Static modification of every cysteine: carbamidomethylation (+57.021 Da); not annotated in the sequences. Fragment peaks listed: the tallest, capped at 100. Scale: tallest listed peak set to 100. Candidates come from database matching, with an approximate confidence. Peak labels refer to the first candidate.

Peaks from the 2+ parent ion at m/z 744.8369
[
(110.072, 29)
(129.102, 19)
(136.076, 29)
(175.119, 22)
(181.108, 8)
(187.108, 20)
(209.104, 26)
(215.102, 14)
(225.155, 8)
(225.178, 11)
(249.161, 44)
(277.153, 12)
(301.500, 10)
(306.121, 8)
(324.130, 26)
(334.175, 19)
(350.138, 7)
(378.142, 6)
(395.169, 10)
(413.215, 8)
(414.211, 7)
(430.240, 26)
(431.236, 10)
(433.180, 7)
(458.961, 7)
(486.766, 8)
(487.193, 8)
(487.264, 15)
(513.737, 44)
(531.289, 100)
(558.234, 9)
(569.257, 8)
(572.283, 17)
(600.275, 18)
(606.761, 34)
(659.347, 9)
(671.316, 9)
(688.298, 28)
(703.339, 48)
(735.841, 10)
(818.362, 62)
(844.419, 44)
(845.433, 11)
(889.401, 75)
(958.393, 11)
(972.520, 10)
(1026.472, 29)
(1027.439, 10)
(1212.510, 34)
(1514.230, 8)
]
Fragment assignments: 175.119 [y(1) +R] | 430.240 [y(4) +PSA] | 531.289 [y(5) +T] | 703.339 [y(7) +GD] | 818.362 [y(8) +D] | 889.401 [y(9) +A] | 1026.472 [y(10) +H] | 513.737 [y(10)^2+] | 1212.510 [y(12) +GE] | 606.761 [y(12)^2+] | 688.298 [y(13)^2+ +Y] | 277.153 [b(2) +IY] | 334.175 [b(3) +G] | 600.275 [b(5) +EH] | 671.316 [b(6) +A] | 958.393 [b(9) +DGD] | 413.215 [y(4)-NH3] | 569.257 [y(11)-H2O^2+] | 249.161 [a(2)] | 572.283 [a(5)] | 735.841 [precursor-H2O^2+] | 181.108 [int(HA-CO)] | 209.104 [int(HA)] | 306.121 [int(GEH-H2O)] | 324.130 [int(GEH)] | 395.169 [int(GEHA)] | 487.193 [int(YGEH)] | 110.072 [immonium H] | 136.076 [immonium Y]
ID: IYGEHADGDTPSAR, good, 90%
Matched intensity: 76%; Backbone bonds with an ion: 10 of 13; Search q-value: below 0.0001; Taxon: Streptomyces peucetius; Neutral mass: 1487.659 Da; Stretches of unproven order: G8-D9, P11-A13

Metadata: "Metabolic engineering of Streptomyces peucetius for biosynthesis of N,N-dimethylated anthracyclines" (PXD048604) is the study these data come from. The sample was prepared from Streptomyces peucetius subsp. caesius. Enzymatic digestion was performed using trypsin. Acquisition: HCD on Q Exactive HF.